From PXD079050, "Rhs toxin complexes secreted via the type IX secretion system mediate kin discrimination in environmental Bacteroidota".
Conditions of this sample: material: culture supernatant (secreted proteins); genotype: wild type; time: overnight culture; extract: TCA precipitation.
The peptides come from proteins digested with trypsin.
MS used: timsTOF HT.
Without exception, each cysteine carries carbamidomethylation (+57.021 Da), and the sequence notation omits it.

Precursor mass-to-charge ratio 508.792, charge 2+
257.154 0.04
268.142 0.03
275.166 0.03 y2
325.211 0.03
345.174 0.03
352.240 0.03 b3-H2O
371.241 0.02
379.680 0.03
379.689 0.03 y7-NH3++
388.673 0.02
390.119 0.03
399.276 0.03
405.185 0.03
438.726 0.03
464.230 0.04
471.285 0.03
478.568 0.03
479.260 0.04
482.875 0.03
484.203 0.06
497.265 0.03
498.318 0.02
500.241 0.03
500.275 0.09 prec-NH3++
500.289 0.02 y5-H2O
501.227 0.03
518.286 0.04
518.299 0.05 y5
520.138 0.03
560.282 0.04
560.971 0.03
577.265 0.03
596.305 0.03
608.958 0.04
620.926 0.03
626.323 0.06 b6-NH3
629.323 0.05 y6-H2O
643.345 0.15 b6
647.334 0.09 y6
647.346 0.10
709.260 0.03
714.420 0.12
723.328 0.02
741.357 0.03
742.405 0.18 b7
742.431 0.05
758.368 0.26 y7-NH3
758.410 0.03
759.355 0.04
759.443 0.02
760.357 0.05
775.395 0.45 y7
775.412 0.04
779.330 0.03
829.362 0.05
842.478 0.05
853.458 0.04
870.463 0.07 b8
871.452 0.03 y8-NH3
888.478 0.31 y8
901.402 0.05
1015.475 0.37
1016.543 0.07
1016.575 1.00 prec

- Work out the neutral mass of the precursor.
  1015.569 Da, where the mass equals 2 times (m/z − 1.00728).

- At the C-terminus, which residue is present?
  Lysine (K).

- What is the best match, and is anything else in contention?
  KIQESGVQK
Match confidence: 99%
Competing matches: nothing close

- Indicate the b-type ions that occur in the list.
  b6, b7 and b8.